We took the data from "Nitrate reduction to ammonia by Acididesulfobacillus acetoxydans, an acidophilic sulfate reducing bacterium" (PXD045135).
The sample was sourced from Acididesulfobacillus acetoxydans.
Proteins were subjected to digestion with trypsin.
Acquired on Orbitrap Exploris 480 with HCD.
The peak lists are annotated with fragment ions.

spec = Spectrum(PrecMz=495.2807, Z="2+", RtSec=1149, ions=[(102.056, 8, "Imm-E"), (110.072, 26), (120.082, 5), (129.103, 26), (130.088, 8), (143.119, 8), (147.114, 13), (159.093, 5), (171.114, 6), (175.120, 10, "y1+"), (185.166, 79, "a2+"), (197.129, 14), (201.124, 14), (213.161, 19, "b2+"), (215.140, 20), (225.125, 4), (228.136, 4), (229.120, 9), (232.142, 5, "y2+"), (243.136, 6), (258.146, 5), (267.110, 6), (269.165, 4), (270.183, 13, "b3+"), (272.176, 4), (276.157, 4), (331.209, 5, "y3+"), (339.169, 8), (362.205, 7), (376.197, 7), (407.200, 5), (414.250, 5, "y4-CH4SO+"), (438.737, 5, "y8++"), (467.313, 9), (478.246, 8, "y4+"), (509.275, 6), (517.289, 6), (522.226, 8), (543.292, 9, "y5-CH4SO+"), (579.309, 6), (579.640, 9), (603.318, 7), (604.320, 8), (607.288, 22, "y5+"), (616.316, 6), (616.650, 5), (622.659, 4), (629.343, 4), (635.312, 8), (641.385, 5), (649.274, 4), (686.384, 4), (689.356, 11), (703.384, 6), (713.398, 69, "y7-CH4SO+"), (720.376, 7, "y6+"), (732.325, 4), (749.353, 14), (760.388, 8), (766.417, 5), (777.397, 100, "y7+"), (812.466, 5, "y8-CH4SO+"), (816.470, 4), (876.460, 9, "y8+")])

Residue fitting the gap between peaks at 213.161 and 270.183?
The spacing comes out at 57.022. That corresponds to glycine (G), residue mass 57.021.

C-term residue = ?
Arginine (R)

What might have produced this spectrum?
LVGLEM(+15.99)VGR
How sure: very high
Apparently also in the isolation window: ELNLDMEK (2+), giving y1+ 147.114, b2+ 243.136, y2+ 276.157, y3+ 407.200, y4+ 522.226, y5+ 635.312, y6+ 749.353